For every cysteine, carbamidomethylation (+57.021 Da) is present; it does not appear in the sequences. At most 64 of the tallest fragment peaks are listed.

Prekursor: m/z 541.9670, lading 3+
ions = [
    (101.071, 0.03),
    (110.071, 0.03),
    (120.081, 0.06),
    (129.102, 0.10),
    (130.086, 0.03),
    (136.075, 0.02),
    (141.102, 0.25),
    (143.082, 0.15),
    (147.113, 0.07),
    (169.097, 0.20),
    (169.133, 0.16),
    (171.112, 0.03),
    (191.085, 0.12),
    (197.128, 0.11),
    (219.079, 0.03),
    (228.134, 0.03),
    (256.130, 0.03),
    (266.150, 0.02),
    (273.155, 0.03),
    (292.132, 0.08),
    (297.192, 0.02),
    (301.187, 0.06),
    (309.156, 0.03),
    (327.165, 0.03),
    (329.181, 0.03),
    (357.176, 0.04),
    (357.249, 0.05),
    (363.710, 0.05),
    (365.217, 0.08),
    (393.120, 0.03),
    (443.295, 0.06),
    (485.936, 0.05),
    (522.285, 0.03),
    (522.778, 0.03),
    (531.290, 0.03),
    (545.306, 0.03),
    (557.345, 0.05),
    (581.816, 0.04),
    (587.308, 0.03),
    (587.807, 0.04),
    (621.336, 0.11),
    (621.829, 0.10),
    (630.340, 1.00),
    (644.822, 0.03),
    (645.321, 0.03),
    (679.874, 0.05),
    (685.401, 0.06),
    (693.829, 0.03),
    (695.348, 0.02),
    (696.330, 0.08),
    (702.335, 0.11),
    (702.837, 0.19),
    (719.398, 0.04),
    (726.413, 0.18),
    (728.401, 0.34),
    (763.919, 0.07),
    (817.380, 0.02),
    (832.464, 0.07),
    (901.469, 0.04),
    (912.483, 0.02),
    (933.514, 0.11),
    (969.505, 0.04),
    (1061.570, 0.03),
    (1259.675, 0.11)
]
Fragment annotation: 101.07 imm(Q), 120.08 imm(F), 129.10 y1-H2O, 130.09 y1-NH3, 141.10 a2, 147.11 y1, 169.10 b2, 169.13 internal PV-CO, 197.13 internal PV, 266.15 b3, 297.19 internal PAK, 309.16 internal PTQ-H2O, 327.17 internal PTQ, 365.22 b4, 443.30 y4, 485.94 y13 3+, 522.29 y9-H2O 2+, 522.78 y9-NH3 2+, 531.29 y9 2+, 545.31 b6-H2O, 557.35 y5, 581.82 y10 2+, 621.34 y11-H2O 2+, 621.83 y11-NH3 2+, 630.34 y11 2+, 679.87 y12 2+, 685.40 y6, 719.40 y13-H2O 2+, 728.40 y13 2+, 763.92 y14 2+, 832.46 y7, 933.51 y8, 1061.57 y9, 1259.68 y11
ID: PAPVPTQTFQNPAKK (99%)
Modified residues: none
Theoretical neutral mass: 1622.8780 Da
Error: +0.7 ppm
Matched intensity: 69%
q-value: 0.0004
Cleavage: one end was not made by the enzyme
Order not shown by the fragments: P12-K14

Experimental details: Sample conditions: run type: standard; material: synthetic tryptic peptide pool. The instrument in this experiment was Orbitrap Fusion ETD; ions were fragmented by HCD. Origin: chemical peptide synthesis.